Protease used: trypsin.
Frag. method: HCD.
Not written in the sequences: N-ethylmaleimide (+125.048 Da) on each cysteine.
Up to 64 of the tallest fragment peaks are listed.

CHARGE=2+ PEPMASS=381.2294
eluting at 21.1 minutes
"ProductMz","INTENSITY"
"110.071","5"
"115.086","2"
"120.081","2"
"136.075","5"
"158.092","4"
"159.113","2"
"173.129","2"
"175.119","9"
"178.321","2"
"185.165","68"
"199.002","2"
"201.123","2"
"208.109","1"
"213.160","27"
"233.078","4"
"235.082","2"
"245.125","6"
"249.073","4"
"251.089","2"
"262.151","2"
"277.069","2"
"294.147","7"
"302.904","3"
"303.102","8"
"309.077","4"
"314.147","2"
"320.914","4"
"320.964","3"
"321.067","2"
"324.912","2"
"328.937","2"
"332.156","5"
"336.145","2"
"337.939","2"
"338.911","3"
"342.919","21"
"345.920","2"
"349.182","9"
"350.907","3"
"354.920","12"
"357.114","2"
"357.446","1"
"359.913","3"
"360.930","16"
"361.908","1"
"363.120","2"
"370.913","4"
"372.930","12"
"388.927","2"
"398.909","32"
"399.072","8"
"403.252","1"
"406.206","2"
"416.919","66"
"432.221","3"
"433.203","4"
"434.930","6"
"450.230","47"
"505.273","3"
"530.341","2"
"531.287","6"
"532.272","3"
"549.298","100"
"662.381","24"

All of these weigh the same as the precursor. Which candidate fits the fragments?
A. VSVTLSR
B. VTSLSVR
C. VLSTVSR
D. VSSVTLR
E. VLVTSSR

E; VLVTSSR. b and y ions with a match: 3 for A, 3 for B, 5 for C, 2 for D and 7 for E.

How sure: 0.99
Peak labels: y1-NH3 at 158.092, int. VT-CO at 173.129, y1 at 175.119, a2 at 185.165, int. VT at 201.123, b2 at 213.160, y2-NH3 at 245.125, y2 at 262.151, y3-NH3 at 332.156, y3 at 349.182, y4-H2O at 432.221, y4-NH3 at 433.203, y4 at 450.230, y5-H2O at 531.287, y5-NH3 at 532.272, y5 at 549.298, y6 at 662.381